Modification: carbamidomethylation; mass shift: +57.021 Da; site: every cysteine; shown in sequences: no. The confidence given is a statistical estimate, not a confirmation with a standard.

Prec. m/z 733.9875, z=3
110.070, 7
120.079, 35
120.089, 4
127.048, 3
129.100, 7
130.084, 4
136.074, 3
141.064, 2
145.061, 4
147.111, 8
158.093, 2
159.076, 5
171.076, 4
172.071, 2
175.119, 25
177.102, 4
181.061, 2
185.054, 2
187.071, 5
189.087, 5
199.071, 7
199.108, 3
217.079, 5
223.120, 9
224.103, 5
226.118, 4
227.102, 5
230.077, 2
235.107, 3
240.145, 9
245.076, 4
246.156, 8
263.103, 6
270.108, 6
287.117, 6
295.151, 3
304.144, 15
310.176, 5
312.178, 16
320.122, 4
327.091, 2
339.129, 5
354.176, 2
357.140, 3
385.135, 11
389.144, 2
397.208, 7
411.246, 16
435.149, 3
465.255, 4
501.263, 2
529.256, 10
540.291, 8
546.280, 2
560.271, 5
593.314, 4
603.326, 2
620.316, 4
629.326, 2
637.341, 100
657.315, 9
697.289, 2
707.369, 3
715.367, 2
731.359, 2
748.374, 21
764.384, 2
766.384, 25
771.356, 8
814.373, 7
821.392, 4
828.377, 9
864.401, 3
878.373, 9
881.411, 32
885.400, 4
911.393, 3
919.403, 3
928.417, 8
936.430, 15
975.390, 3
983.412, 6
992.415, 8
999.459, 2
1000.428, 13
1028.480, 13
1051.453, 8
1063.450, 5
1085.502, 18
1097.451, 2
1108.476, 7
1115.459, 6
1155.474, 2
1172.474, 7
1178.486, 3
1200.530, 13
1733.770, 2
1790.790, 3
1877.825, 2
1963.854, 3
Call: M(ox)RPQQNGGDDGFDEPEVHR - 98%
PTMs: oxidation on M1; Theoretical neutral mass: 2198.9399 Da; Precursor mass error: +0.3 ppm; Matched intensity: 69%; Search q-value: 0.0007; Measured neutral mass: 2198.941 Da
Peak annotations:
| m/z | ion |
|---|---|
| 110.070 | imm(H) |
| 120.079 | imm(F) |
| 158.093 | y1-NH3 |
| 172.071 | int. NG |
| 175.119 | y1 |
| 199.108 | int. EP-CO |
| 226.118 | int. PQ |
| 227.102 | int. EP |
| 230.077 | int. GGD |
| 235.107 | int. FD-CO |
| 240.145 | b2-CH4SO |
| 245.076 | int. DE |
| 263.103 | int. FD |
| 287.117 | b2-NH3 |
| 295.151 | y2-NH3 |
| 304.144 | b2 |
| 312.178 | y2 |
| 320.122 | int. DGF |
| 354.176 | int. PQQ |
| 411.246 | y3 |
| 435.149 | int. DDGF |
| 465.255 | b4-CH4SO |
| 501.263 | a4 |
| 529.256 | b4 |
| 540.291 | y4 |
| 593.314 | b5-CH4SO |
| 620.316 | y5-NH3 |
| 637.341 | y5 |
| 657.315 | b5 |
| 748.374 | y6-H2O |
| 764.384 | b7-CH4SO |
| 766.384 | y6 |
| 771.356 | b6 |
| 828.377 | b7 |
| 881.411 | y7 |
| 885.400 | b8 |
| 936.430 | b9-CH4SO |
| 1000.428 | b9 |
| 1028.480 | y8 |
| 1051.453 | b10-CH4SO |
| 1085.502 | y9 |
| 1097.451 | b10-H2O |
| 1108.476 | b11-CH4SO |
| 1115.459 | b10 |
| 1172.474 | b11 |
| 1200.530 | y10 |

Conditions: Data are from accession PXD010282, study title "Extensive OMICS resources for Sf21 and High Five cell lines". Organisms in this study: Spodoptera frugiperda and Trichoplusia ni. Sample details: strain: Sf21; material: cells; extract: tryptic peptides, high pH reversed-phase prefractionated; method: MaxQuant Andromeda peak list, HCD FTMS. The sample was digested using trypsin. Fragments with a clear isotope pattern were recalculated as singly charged ions.